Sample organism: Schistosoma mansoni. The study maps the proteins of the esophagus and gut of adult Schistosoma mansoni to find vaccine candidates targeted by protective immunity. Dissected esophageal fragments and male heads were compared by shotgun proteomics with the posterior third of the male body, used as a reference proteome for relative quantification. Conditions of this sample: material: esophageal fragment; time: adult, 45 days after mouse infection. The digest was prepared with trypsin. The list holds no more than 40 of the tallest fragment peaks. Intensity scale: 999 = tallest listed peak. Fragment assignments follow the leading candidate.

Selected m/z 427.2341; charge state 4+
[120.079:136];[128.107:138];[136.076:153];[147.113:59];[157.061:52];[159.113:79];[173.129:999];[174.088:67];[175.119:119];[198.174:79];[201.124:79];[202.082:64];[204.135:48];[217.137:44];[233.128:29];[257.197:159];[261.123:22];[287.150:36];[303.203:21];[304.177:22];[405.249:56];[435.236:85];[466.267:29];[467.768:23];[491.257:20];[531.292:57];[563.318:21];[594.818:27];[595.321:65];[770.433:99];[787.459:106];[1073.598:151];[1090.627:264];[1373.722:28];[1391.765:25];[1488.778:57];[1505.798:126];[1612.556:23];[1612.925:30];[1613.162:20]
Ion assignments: y_1 (175.119); y_3 (435.236); y_6 (787.459); y_8 (1090.627); y_11 (1391.765); y_12 (1505.798); b_2 (201.124); y_6-NH3 (770.433); y_8-NH3 (1073.598); y_9-NH3(2+) (594.818); y_12-NH3 (1488.778); a_2 (173.129); int. NS-CO (174.088); int. NS (202.082); int. PY-CO (233.128); int. PY (261.123); int. FR (304.177); Imm-F (120.079); Imm-Y (136.076)
Peptide matches: {"SINSVDFRPVRPYR": "good"}
Modifications: none | Precursor mass error: +0.8 ppm | Intensity explained: 71% | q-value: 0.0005 | From protein: WD-repeat protein, putative (A0A3Q0KHR2) | Location: 147-160 | Organism: Schistosoma mansoni | Neutral mass: 1704.907 Da | Order not fixed by the main ion series: S1-I2, S4-D6, F7-R8, P9-R11, P12-Y13